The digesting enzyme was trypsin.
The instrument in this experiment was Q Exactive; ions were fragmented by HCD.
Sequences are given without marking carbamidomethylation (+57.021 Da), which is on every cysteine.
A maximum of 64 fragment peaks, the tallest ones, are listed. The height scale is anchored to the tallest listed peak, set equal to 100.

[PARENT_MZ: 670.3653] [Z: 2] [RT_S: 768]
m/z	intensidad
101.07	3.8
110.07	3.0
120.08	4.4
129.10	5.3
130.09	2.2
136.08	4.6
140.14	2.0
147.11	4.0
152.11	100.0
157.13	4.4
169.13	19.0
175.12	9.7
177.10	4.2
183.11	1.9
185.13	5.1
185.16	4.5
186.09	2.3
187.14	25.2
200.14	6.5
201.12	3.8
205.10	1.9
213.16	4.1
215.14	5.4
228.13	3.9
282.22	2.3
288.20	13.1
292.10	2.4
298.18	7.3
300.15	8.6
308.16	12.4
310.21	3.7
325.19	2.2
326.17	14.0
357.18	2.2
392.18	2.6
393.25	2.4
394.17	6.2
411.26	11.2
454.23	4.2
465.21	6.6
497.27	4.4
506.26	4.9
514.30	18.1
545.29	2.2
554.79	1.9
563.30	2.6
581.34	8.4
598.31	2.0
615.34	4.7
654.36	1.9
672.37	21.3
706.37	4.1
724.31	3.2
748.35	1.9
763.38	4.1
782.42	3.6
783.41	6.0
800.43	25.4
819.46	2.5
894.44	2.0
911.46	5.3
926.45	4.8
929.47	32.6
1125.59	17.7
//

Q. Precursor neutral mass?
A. Mass (neutral) 1338.716 Da, computed as (m/z − 1.00728) × 2.

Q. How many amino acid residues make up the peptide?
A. The peptide has 11 residues.

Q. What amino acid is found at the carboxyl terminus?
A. Arginine, R.

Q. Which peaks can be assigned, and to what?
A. 101.07 [immonium Q], 175.12 [y1+], 186.09 [internal-QG], 187.14 [a2+], 215.14 [b2+], 282.22 [internal-LK[Crotonyl]-CO], 288.20 [y2+], 310.21 [internal-LK[Crotonyl]], 326.17 [b5-NH3++], 393.25 [b3-H2O+], 411.26 [b3+], 454.23 [internal-K[Crotonyl]EQ], 497.27 [y4-NH3+], 514.30 [y4+], 554.79 [y9-NH3++], 563.30 [y9++], 615.34 [y5+], 654.36 [y6-H2O+], 672.37 [y6+], 782.42 [y7-H2O+], 783.41 [y7-NH3+], 800.43 [y7+], 911.46 [y8-H2O+], 929.47 [y8+], 1125.59 [y9+]

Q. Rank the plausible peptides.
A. TLK[Crotonyl]EQGTPEIR - 99%